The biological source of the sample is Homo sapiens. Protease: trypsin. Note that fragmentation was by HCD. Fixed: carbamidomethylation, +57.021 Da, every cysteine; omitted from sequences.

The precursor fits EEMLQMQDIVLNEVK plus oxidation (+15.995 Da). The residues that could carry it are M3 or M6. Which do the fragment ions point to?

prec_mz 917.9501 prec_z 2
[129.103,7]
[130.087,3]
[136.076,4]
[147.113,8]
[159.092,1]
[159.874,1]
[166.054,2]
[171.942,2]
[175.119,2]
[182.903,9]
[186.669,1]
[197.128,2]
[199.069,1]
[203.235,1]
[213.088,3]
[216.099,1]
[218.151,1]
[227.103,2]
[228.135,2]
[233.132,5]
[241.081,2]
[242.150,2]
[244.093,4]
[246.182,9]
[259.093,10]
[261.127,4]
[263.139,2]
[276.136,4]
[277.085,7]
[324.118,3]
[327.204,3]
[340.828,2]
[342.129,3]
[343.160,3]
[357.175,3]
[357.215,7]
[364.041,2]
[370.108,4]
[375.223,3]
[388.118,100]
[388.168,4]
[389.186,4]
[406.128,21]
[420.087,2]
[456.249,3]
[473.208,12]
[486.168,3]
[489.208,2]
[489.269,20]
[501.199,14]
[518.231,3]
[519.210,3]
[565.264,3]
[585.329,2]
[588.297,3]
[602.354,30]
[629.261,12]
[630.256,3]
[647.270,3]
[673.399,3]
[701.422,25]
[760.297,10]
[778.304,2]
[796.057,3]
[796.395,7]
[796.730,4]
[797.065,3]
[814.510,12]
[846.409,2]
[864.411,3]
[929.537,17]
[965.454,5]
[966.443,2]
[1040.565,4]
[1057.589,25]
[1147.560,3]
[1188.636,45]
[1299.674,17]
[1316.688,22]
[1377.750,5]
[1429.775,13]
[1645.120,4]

The signal assigned to b3 at 406.128, y10 at 1188.636 and y11 at 1316.688 is compatible with M3 and not with M6. The answer is M3, corresponding to EEM[Oxidation]LQMQDIVLNEVK.

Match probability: 0.99
Explained peaks: y1 = 147.11 | y2 = 246.18 | y3 = 375.22 | y4 = 489.27 | y5 = 602.35 | y6 = 701.42 | y7 = 814.51 | y8 = 929.54 | y9 = 1057.59 | y10 = 1188.64 | y11 = 1316.69 | y12 = 1429.78 | b2 = 259.09 | b3 = 406.13 | b4 = 519.21 | b5 = 647.27 | b6 = 778.30 | y1-18 = 129.10 | y1-17 = 130.09 | y3-18 = 357.22 | y5-17 = 585.33 | y9-17 = 1040.57 | y11-17 = 1299.67 | b2-18 = 241.08 | b3-64 = 342.13 | b3-18 = 388.12 | b4-18 = 501.20 | b5-18 = 629.26 | b5-17 = 630.26 | b6-18 = 760.30 | QD-28 internal = 216.10 | LN internal = 228.14 | M[Oxidation]L-28 internal = 233.13 | LQ internal = 242.15 | QD internal = 244.09 | M[Oxidation]L internal = 261.13 | EM[Oxidation] internal = 277.09 | VLN internal = 327.20 | NEV internal = 343.16 | QDI internal = 357.18 | QMQ internal = 388.17 | M[Oxidation]LQ internal = 389.19 | QDIV internal = 456.25 | EM[Oxidation]LQ internal = 518.23